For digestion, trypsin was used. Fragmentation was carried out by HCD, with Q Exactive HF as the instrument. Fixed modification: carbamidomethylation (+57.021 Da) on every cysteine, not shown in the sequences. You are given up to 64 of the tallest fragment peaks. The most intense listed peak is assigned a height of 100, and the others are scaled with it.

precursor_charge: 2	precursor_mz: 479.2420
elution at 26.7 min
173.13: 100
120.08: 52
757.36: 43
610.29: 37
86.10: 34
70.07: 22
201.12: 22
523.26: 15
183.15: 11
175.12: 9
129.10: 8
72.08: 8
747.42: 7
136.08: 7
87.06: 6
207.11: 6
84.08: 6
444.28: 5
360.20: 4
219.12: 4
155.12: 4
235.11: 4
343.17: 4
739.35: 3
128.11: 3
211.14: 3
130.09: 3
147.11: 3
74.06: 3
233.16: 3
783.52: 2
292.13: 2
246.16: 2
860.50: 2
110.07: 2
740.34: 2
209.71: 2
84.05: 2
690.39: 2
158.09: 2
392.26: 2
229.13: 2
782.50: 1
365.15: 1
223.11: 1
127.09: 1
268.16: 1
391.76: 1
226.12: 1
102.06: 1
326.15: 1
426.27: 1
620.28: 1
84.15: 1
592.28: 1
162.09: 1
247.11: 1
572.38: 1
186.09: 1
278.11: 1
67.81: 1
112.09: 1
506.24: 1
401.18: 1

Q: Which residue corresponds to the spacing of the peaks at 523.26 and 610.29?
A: The match is serine (S): gap 87.03, residue mass 87.03.

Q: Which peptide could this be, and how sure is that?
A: SLFSYNAR
Probability: 99%
Alternative assignments: n/a

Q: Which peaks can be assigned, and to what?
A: 175.12 (y1 +R) | 246.16 (y2 +A) | 360.20 (y3 +N) | 523.26 (y4 +Y) | 610.29 (y5 +S) | 757.36 (y6 +F) | 201.12 (b2 +SL) | 158.09 (y1-NH3) | 229.13 (y2-NH3) | 343.17 (y3-NH3) | 506.24 (y4-NH3) | 592.28 (y5-H2O) | 739.35 (y6-H2O) | 740.34 (y6-NH3) | 173.13 (a2) | 186.09 (int NA) | 207.11 (int FS-CO) | 235.11 (int FS) | 278.11 (int YN) | 365.15 (int SYN) | 86.10 (imm L/I) | 87.06 (imm N) | 112.09 (imm R-NH3) | 120.08 (imm F) | 136.08 (imm Y)